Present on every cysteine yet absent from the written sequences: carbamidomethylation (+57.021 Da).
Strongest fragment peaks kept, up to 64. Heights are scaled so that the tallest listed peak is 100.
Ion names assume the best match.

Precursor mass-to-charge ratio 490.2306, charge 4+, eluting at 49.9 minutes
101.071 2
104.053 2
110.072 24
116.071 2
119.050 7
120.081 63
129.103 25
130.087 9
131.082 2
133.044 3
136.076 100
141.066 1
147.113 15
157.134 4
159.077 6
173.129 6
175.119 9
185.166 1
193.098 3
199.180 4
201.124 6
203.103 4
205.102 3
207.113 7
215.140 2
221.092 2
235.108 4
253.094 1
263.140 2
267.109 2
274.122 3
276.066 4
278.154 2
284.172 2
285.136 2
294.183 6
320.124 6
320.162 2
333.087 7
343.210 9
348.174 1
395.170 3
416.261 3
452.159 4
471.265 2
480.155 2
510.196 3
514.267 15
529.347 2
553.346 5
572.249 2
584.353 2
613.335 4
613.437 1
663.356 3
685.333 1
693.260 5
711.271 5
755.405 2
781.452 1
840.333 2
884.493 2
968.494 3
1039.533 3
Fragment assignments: y_1 at 147.113 | y_2 at 284.172 | y_5 at 663.356 | y_8 at 968.494 | y_9 at 1039.533 | b_2 at 274.122 | y_1-H2O at 129.103 | y_1-NH3 at 130.087 | int AS-CO at 131.082 | int AS-H2O at 141.066 | int AS at 159.077 | int YA-CO at 207.113 | int YA at 235.108 | int HE at 267.109 | int CD at 276.066 | int FH at 285.136 | int DGF at 320.124 | int CDG at 333.087 | int CDGF at 480.155 | immonium H at 110.072 | immonium F at 120.081 | immonium C(cam) at 133.044 | immonium Y at 136.076
Putative peptide: ICDGFYYASAFHELHK, probability 0.90
Formula: C91H124N22O25S | Theoretical neutral mass: 1956.8829 Da | Share of listed intensity explained: 67% | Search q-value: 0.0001 | Protein match: 2-oxoacid dehydrogenase acyltransferase catalytic domain-containing protein (HMPREF9195_00164, A0AA87NUE7) | Stretches of unproven order: I1-C2, D3-Y7, S9-F11, H12-L14
Likely also present: DAAHDGGSFVGYFK (3+, m/z 490.90): y_2 at 294.183 | b_4 at 395.170 | b_5 at 510.196 | y_4 at 514.267 | y_5 at 613.335 | b_8 at 711.271

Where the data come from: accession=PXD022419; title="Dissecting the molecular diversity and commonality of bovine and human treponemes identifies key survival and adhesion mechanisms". Experimental condition: material: cell pellet. Protein cleavage by trypsin. The mass spectrometer used for acquisition was Q Exactive.